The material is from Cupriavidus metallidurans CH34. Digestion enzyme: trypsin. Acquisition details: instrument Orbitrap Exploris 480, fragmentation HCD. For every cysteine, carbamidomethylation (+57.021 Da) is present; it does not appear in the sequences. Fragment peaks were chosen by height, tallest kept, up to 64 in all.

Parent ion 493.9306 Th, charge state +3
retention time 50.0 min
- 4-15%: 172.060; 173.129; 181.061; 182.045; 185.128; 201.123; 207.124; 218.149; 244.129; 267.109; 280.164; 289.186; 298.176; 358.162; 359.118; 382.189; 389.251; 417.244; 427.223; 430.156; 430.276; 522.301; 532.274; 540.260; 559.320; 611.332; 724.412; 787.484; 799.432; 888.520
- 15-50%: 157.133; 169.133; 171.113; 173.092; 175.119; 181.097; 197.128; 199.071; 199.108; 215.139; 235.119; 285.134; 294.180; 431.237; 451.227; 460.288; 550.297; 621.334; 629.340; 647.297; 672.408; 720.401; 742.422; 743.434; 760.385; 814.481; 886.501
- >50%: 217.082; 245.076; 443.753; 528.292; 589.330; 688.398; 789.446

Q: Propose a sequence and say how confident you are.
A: ALEHVAVLDDQAAK - very high

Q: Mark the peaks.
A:
157.133  a2
185.128  b2
201.123  y2-NH3
218.149  y2
289.186  y3
417.244  y4
451.227  b4
522.301  a5
532.274  y5
550.297  b5
621.334  b6
647.297  y6
720.401  b7
760.385  y7

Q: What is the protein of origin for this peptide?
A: Histidinol-phosphate aminotransferase (hisC, Q1LIA7), residues 267 to 280.